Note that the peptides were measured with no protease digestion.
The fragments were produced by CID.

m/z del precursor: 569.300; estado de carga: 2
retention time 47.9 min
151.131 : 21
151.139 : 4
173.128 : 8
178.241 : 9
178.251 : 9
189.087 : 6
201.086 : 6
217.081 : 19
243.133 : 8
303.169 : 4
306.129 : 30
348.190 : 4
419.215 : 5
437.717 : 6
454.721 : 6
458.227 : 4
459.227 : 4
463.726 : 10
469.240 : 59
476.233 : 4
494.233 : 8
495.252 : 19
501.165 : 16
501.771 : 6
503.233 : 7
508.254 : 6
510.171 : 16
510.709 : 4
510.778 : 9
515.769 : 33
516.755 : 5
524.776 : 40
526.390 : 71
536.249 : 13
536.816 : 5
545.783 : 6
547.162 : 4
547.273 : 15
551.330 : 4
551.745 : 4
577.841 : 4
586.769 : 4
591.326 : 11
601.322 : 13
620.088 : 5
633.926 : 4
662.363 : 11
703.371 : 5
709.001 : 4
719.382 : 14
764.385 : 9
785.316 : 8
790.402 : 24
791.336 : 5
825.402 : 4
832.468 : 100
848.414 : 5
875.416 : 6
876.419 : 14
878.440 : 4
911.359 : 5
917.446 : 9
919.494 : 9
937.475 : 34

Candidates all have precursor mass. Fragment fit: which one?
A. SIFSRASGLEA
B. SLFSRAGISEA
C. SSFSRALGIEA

Option: B; peptide: SLFSRAGISEA.

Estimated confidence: very strong, 99%
Fragment annotation: 173.13: a2, 189.09: int SE-CO, 201.09: y2-H2O, 217.08: int SE, 306.13: y3, 348.19: b3, 419.22: y4, 458.23: y5-H2O, 469.24: y9++, 476.23: y5, 515.77: b10-H2O++, 524.78: b10++, 547.27: y6, 591.33: b5, 662.36: b6, 703.37: y7, 719.38: b7, 790.40: y8, 832.47: b8, 919.49: b9, 937.48: y9